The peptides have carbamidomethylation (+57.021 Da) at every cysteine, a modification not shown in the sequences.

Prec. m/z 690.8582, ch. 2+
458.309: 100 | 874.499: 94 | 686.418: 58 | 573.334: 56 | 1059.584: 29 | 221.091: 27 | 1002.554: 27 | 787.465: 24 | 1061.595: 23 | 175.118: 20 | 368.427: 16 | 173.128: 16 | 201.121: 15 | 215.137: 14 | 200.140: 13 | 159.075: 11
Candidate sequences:
* YGTGQSTLDGIIR, confident, 99%
PTMs: none
Theoretical neutral mass: 1379.7045 Da
Precursor error: -1.9 ppm
Explained intensity: 85%
Cleavages seen: 9 of 12
Neutral mass: 1379.702 Da
Order not fixed by the main ion series: Y1-G2, G10-I12
Annotated peaks: 458.309 y4 | 874.499 y8 | 686.418 y6 | 573.334 y5 | 1059.584 y10 | 221.091 b2 | 1002.554 y9 | 787.465 y7 | 175.118 y1 | 215.137 int(TL) | 159.075 int(GT)

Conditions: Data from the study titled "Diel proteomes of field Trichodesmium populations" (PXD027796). Recorded for this sample: organism: Trichodesmium; material: colonies of mixed morphology; setting: open ocean surface, subtropical Atlantic; extract: SDS protein extract, tryptic digest. Enzyme: trypsin. Measurements were performed with Q Exactive HF as the instrument.